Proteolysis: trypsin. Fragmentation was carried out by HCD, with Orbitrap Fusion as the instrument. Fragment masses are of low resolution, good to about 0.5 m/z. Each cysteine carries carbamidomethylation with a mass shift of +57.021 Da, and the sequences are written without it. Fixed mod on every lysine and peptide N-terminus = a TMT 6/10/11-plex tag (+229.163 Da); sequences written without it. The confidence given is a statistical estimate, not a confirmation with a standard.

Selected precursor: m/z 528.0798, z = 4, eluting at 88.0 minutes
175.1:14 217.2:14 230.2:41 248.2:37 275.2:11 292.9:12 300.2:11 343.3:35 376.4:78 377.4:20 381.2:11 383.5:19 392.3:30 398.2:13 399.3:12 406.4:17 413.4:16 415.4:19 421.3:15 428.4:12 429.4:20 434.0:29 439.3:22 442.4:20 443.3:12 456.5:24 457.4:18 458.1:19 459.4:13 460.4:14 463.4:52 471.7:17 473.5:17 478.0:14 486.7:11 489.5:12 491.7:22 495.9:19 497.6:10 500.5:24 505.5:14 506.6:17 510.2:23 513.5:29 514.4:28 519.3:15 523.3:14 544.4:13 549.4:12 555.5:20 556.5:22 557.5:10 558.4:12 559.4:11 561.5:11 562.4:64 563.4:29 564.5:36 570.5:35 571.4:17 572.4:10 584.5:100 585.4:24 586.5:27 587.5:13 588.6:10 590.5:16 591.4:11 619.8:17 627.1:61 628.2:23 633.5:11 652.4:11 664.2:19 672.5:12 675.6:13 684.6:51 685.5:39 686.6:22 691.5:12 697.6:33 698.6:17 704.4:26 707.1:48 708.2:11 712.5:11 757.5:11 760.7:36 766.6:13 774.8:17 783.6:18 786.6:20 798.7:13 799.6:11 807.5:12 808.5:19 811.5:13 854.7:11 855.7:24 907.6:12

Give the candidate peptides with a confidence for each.
LLGALCLQRPPVVSK
Estimated confidence: very high
Other possibilities: n/a

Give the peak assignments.
b1 (343.3), y1 (376.4), y1 iso1 (377.4), b2 (456.5), y2 (463.4), y7 2+ (506.6), b3 (513.5), y3 (562.4), y3 iso1 (563.4), y8 2+ (570.5), b4 (584.5), b4 iso1 (585.4), y9 2+ (627.1), b5 (697.6), b5 iso1 (698.6), y10 2+ (707.1), b12 2+ (774.8), y6 (855.7)